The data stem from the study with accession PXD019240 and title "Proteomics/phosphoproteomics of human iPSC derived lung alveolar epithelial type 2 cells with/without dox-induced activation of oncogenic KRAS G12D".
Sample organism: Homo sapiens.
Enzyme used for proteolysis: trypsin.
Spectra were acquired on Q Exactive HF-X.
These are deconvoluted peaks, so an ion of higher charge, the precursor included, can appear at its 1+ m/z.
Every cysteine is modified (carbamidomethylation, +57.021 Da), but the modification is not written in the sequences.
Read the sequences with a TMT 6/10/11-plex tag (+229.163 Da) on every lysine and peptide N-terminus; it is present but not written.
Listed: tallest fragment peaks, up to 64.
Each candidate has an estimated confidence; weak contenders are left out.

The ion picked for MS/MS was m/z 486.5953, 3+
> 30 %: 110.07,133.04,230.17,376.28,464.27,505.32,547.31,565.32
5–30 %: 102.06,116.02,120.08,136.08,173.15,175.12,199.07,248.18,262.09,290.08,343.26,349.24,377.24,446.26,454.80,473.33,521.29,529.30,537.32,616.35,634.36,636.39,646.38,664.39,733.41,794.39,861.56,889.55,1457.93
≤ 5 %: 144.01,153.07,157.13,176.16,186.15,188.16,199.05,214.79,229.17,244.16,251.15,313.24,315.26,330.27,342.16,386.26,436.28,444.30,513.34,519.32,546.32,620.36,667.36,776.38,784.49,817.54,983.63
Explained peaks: 376.28 (y1 +K), 505.32 (y2 +E), 634.36 (y3 +E), 794.39 (y4 +C), 377.24 (b1 +F), 464.27 (b2 +S), 565.32 (b3 +T), 664.39 (b4 +V), 244.16 (y2-H2O++), 616.35 (y3-H2O), 776.38 (y4-H2O), 446.26 (b2-H2O), 547.31 (b3-H2O), 646.38 (b4-H2O), 349.24 (a1), 436.28 (a2), 537.32 (a3), 636.39 (a4), 262.09 (CE-CO internal), 290.08 (CE internal), 102.06 (imm(E)), 120.08 (imm(F)), 133.04 (imm(C(cam))), 230.17 (intact tag)
Candidate sequences:
1) FSTVCEEK: almost certain, 99%
Modifications: only the fixed ones | Elemental formula: C58[13C]8H106N12[15N]2O20S | Error: +0.2 ppm | Protein: WASH complex subunit 3 (WASHC3, Q9Y3C0) | Residues: 44-51 | Taxon: Homo sapiens | Residues the ladder does not order: none